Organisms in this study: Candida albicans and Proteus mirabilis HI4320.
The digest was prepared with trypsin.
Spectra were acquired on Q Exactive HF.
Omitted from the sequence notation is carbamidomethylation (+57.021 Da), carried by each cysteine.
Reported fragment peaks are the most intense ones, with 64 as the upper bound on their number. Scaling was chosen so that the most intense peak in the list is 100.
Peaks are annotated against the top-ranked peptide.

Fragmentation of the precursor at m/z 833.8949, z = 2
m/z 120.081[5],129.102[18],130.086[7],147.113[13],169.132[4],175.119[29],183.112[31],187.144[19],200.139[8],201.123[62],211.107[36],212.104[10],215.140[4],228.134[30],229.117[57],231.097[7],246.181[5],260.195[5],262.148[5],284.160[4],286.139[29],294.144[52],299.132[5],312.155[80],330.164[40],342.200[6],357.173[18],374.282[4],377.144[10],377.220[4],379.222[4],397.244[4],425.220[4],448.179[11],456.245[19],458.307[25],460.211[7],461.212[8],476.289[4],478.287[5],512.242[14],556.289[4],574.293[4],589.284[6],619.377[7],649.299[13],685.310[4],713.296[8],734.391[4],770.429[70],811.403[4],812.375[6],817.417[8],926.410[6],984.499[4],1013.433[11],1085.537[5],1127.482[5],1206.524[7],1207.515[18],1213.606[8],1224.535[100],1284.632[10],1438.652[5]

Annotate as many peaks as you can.
175.119 y1, 262.148 y2, 425.220 y3, 512.242 y4, 649.299 y5, 812.375 y6, 926.410 y7, 1013.433 y8, 1127.482 y9, 1224.535 y10, 1438.652 y12, 229.117 b2, 330.164 b3, 1206.524 y10-H2O, 1207.515 y10-NH3, 211.107 b2-H2O, 312.155 b3-H2O, 201.123 a2, 187.144 TI-CO internal, 215.140 TI internal, 299.132 PNS internal, 713.296 PNSNYH internal

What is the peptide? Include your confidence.
1. EVTIPNSNYHSYSR - 99%

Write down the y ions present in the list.
y1, y2, y3, y4, y5, y6, y7, y8, y9, y10 and y12.

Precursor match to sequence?
That is an error of +0.3 ppm, since the calculated m/z is 833.8946.

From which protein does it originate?
Lipoprotein (PMI1840, B4EZS8, Proteus mirabilis), residues 72 to 85.

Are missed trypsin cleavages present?
Zero.